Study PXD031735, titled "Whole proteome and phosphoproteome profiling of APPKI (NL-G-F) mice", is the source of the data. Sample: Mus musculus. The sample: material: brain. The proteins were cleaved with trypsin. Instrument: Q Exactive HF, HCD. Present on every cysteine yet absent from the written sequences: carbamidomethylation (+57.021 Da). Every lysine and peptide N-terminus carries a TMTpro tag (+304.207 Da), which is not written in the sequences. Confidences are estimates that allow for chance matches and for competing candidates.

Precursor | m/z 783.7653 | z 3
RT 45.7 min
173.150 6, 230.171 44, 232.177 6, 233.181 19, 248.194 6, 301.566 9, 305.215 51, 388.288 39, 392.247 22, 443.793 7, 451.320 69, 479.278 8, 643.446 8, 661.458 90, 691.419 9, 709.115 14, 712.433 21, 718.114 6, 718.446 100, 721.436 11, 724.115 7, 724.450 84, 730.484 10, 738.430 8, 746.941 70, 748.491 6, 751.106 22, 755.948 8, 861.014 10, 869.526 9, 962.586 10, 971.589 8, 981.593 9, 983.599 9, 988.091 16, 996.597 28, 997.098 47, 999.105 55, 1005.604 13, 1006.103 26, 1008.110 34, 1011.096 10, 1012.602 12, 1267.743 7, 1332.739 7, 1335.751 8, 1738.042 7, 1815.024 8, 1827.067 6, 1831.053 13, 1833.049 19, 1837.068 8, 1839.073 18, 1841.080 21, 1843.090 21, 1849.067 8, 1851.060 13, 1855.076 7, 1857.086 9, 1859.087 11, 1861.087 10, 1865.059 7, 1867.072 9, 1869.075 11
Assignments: 661.458 -> y3, 451.320 -> y1, 305.215 -> whole tag, 751.106 -> parent-H3PO4³⁺, 392.247 -> b1, 712.433 -> b8-H3PO4²⁺, 730.484 -> y4-H3PO4, 479.278 -> b2, 643.446 -> y3-H2O, 1267.743 -> b7-H3PO4, 443.793 -> y5-H3PO4²⁺
Rank 1: SSSSKLS[Phospho]RS[Phospho]PLK
Estimated confidence: uncertain
Close rivals: SSSS[Phospho]KLSRS[Phospho]PLK - outside chance; SSS[Phospho]SKLSRS[Phospho]PLK - outside chance